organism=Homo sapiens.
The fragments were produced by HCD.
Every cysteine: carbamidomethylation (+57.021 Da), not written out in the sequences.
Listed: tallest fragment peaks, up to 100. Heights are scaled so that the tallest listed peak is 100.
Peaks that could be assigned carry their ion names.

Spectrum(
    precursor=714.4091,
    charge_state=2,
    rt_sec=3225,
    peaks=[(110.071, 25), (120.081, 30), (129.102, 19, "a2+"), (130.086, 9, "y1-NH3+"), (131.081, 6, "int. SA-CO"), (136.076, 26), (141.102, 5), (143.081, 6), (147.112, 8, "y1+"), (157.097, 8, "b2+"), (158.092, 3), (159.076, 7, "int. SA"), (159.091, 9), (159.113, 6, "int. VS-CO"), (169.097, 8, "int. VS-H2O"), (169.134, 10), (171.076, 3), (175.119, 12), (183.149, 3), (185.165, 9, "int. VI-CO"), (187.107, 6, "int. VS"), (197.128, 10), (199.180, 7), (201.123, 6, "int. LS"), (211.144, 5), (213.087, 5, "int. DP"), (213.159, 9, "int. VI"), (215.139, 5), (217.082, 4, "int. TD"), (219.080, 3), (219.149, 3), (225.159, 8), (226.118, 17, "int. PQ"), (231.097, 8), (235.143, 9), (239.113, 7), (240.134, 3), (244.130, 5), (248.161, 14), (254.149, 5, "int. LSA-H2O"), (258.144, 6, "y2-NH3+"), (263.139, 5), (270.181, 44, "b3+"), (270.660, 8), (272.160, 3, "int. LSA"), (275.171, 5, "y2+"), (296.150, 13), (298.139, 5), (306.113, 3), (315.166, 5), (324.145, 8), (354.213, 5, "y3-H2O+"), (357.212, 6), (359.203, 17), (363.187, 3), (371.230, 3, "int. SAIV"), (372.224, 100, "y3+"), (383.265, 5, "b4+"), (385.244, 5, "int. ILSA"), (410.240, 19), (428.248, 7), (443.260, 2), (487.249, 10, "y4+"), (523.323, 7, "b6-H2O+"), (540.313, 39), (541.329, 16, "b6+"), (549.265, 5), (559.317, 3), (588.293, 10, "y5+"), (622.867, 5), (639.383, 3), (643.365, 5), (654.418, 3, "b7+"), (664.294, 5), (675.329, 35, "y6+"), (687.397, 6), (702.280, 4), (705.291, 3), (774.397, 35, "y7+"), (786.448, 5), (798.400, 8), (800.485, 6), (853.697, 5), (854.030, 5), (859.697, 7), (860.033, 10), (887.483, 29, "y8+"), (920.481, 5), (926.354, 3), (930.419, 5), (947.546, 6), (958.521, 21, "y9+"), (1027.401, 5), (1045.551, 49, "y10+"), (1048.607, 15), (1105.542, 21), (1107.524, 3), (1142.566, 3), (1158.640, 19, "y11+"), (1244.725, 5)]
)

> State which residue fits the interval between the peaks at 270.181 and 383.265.
The residue mass of leucine or isoleucine (L/I) is 113.084, which matches the gap of 113.084.

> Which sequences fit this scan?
{"GVILSAIVSTDPQK": 0.99}

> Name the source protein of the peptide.
Beta,beta-carotene 15,15'-dioxygenase (BCO1, Q9HAY6), residues 472 to 485.

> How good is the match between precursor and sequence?
m/z calculated: 714.4088. Resulting error: +0.4 ppm.